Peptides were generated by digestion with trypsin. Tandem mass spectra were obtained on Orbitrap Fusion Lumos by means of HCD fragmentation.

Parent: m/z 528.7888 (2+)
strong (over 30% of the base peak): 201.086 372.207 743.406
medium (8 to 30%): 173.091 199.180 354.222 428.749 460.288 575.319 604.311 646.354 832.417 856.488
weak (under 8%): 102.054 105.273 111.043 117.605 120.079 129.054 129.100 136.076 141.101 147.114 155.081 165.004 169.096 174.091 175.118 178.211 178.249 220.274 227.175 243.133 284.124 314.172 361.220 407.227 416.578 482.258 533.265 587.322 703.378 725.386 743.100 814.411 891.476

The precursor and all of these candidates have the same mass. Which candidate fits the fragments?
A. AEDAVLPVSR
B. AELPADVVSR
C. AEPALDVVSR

Select B (AELPADVVSR). Count the b and y ions that match: 5 for A, 12 for B and 8 for C.

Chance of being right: 0.99
Peak assignments:
743.406  y(7)
201.086  b(2)
372.207  y(7)²⁺
646.354  y(6)
173.091  a(2)
460.288  y(4)
575.319  y(5)
856.488  y(8)
428.749  y(8)²⁺
175.118  y(1)
314.172  b(3)
284.124  internal-PAD
361.220  y(3)
169.096  internal-PA
725.386  y(7)-H2O
141.101  internal-PA-CO
482.258  b(5)
243.133  internal-EL
102.054  immonium E